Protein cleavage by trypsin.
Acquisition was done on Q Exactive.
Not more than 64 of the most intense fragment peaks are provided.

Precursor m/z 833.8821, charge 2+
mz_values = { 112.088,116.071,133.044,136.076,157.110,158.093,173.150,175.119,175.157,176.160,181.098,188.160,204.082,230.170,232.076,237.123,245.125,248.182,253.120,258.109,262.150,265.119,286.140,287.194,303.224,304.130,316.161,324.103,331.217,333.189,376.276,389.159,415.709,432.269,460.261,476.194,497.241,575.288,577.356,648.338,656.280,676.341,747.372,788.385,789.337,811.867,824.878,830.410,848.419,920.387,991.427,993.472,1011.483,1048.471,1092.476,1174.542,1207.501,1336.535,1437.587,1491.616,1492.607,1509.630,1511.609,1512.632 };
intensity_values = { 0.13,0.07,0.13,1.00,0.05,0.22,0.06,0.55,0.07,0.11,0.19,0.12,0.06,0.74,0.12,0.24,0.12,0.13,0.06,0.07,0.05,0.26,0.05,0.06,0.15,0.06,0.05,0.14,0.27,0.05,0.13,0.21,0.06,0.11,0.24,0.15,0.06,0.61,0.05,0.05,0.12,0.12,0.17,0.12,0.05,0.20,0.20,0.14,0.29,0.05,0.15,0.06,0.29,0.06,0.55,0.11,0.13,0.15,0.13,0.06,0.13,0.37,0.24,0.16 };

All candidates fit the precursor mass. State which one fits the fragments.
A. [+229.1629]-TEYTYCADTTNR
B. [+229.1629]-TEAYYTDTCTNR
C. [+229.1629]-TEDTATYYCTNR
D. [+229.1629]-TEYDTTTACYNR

Choice C, [+229.1629]-TEDTATYYCTNR. Ion types: b and y; matched: 5 for A, 6 for B, 15 for C and 5 for D.

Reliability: confident, 99%
Fragment matches: imm. Y (136.076); intact tag (230.170); b3 (575.288); y9 (1092.476); y1 (175.119); b7 (1011.483); b6 (848.419); b1 (331.217); internal-TY (265.119); b2 (460.261); internal-TY-CO (237.123); y1-NH3 (158.093); parent-H2O^2 (824.878); b5 (747.372); a1 (303.224); y4-NH3 (476.194); y8 (991.427); y11 (1336.535); b6-H2O (830.410); y10 (1207.501); imm. R-NH3 (112.088); b4 (676.341); y5 (656.280); a2 (432.269); b8 (1174.542); b7-H2O (993.472); a4 (648.338); y1-H2O (157.110); y7 (920.387)